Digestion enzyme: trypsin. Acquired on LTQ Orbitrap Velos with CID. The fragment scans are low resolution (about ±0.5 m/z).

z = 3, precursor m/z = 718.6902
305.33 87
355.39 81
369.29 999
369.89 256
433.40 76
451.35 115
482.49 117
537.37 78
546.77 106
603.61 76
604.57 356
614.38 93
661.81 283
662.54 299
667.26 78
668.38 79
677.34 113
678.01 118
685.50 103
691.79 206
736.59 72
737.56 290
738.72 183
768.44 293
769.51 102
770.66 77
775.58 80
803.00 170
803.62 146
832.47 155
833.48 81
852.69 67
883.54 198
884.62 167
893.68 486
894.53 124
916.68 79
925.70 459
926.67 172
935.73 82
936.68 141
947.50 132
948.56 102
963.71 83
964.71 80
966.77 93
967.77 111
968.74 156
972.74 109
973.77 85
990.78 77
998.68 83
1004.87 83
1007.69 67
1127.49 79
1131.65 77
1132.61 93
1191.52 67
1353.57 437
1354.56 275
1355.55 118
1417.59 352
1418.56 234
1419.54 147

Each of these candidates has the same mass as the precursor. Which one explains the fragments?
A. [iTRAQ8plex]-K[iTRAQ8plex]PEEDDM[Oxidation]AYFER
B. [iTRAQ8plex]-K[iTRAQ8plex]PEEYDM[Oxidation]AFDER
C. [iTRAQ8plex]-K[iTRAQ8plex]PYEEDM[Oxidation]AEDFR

Answer A: [iTRAQ8plex]-K[iTRAQ8plex]PEEDDM[Oxidation]AYFER. Matches among the b and y ions: 18 for A, 10 for B and 6 for C.

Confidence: secure
Ions assigned: y3 451.35, y4 614.38, y5 685.50, y6 832.47, y7 947.50, y9 1191.52, y11 1417.59, b1 737.56, b1++ 369.29, b3 963.71, b3++ 482.49, b5++ 604.57, b6++ 661.81, b9++ 852.69, b10++ 925.70, b11++ 990.78, y3-H2O 433.40, y5-H2O 667.26, y5-NH3 668.38, a3 935.73, y6 isotope 833.48, y7 isotope 948.56, y11 isotope 1418.56